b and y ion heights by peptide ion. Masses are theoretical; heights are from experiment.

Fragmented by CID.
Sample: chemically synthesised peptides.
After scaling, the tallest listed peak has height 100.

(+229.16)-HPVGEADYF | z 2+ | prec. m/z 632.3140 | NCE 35
329.150 8 y2+
367.229 11 b1+
375.211 4 b5++
410.729 5 b6++
468.243 100 b7++
515.214 1 y4+
549.775 71 b8++
563.350 15 b3+
620.372 2 b4+
701.278 4 y6+
749.414 8 b5+
820.451 7 b6+
897.399 9 y8+
935.478 22 b7+
1098.542 2 b8+

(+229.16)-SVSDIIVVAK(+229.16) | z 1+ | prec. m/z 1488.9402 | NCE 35
447.313 7 y2+
503.303 3 b3+
546.381 15 y3+
618.330 66 b4+
645.450 15 y4+
731.414 50 b5+
758.534 10 y5+
844.498 79 b6+
871.618 21 y6+
943.566 100 b7+
986.645 4 y7+
1042.635 88 b8+
1073.677 10 y8+
1113.672 45 b9+
1172.745 4 y9+

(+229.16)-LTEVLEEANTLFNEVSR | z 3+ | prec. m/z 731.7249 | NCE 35
262.151 22 y2+
302.656 5 y5++
343.254 17 b1+
361.219 15 y3+
376.190 90 y6++
432.732 5 y7++
444.302 2 b2+
483.256 7 y8++
490.262 32 y4+
540.278 10 y9++
573.345 17 b3+
575.796 22 y10++
604.305 80 y5+
640.318 29 y11++
672.413 41 b4+
704.839 100 y12++
751.373 90 y6+
761.381 12 y13++
785.497 32 b5+
810.915 2 y14++
864.457 39 y7+
875.436 12 y15++
914.540 17 b6+
925.960 17 y16++
965.505 19 y8+
1043.582 17 b7+
1079.548 19 y9+
1114.619 10 b8+
1150.585 5 y10+
1228.662 15 b9+
1442.794 2 b11+

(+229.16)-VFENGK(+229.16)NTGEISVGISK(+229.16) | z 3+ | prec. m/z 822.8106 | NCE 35
329.239 9 b1+
376.276 14 y1+
463.308 24 y2+
476.307 5 b2+
559.835 1 y9++
567.340 7 b6++
576.392 15 y3+
605.350 9 b3+
610.358 4 y10++
624.361 11 b7++
633.413 64 y4+
674.885 18 b8++
703.396 13 b9++
719.393 6 b4+
732.482 18 y5+
767.917 100 b10++
776.414 3 b5+
819.514 3 y6+
846.009 6 y12++
867.975 52 b12++
874.520 10 y13++
917.509 30 b13++
931.541 20 y14++
932.598 27 y7+
946.020 17 b14++
996.062 13 y15++
1002.562 21 b15++
1046.078 10 b16++
1061.640 8 y8+
1069.597 44 y16++
1118.662 16 y9+
1133.672 3 b6+
1219.710 4 y10+
1247.715 1 b7+
1333.752 3 y11+
1534.827 2 b10+

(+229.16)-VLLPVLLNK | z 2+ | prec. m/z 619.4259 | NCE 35
244.166 9 y4++
261.156 24 y2+
329.239 8 b1+
342.226 2 y6++
374.240 14 y3+
442.323 13 b2+
487.324 19 y4+
555.407 61 b3+
586.392 2 y5+
652.460 10 b4+
683.445 14 y6+
751.528 78 b5+
796.529 2 y7+
864.612 100 b6+
909.613 6 y8+
977.696 77 b7+
1091.739 21 b8+

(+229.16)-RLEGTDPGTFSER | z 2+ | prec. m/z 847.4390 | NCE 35
386.271 1 b1+
505.233 3 y9++
628.398 5 b3+
760.383 1 b12++
793.384 100 y7+
901.494 90 b6+
1009.458 3 y9+
1066.480 3 y10+
1519.759 2 b12+

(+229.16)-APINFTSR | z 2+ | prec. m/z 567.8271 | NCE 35
175.119 5 y1+
262.151 2 y2+
301.207 41 b1+
363.199 2 y3+
398.260 2 b2+
417.727 3 y7++
510.267 5 y4+
511.344 27 b3+
624.310 6 y5+
625.387 27 b4+
737.394 3 y6+
772.456 17 b5+
834.447 100 y7+
873.503 13 b6+
960.535 11 b7+

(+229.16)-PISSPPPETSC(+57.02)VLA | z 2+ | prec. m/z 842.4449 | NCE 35
440.307 29 b2+
462.238 4 y4+
527.339 16 b3+
549.270 4 y5+
614.371 100 b4+
650.318 6 y6+
711.424 9 b5+
779.360 12 y7+
808.477 4 b6+
905.529 1 b7+
973.466 4 y9+
1034.572 16 b8+
1070.519 53 y10+
1135.620 16 b9+
1157.551 7 y11+
1222.652 10 b10+
1244.583 10 y12+
1382.682 3 b11+
1481.751 3 b12+

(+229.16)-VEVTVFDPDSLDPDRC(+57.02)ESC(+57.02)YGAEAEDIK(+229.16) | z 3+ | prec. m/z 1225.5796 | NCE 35
376.276 3 y1+
458.281 8 b2+
489.360 14 y2+
557.350 5 b3+
604.387 3 y3+
658.397 7 b4+
733.429 2 y4+
757.466 7 b5+
804.466 5 y5+
880.887 1 y13++
904.534 6 b6+
933.509 5 y6+
958.938 24 y14++
1004.546 3 y7+
1016.451 3 y15++
1019.561 73 b7+
1061.568 4 y8+
1064.978 100 y16++
1102.523 4 b17++
1116.614 1 b8+
1122.491 3 y17++
1179.033 4 y18++
1307.586 1 b20++
1328.589 67 y21++
1336.096 4 b21++
1371.615 5 b22++
1384.662 1 y10+
1386.102 3 y22++
1436.136 2 b23++
1459.636 4 y23++
1471.694 4 y11+
1509.171 3 y24++
1546.784 28 b12+
1559.695 4 y25++
1593.689 12 b26++
1600.736 1 y12+
1609.229 4 y26++
1643.837 3 b13+
1650.232 1 b27++
1673.750 2 y27++
1758.864 3 b14+
1760.767 8 y13+

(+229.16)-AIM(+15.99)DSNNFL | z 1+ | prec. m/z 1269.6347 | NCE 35
414.291 9 b2+
561.327 10 b3+
676.354 62 b4+
763.386 9 b5+
856.351 3 y7+
877.429 19 b6+
969.435 7 y8+
991.472 37 b7+
1138.540 100 b8+

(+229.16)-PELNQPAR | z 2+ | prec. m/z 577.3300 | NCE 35
175.119 28 y1+
246.156 2 y2+
293.159 2 y5++
327.223 4 b1+
343.209 22 y3+
414.222 2 y7++
456.266 91 b2+
471.267 14 y4+
585.310 8 y5+
683.393 41 b4+
698.394 80 y6+
811.451 100 b5+
827.437 14 y7+
908.504 10 b6+
979.541 87 b7+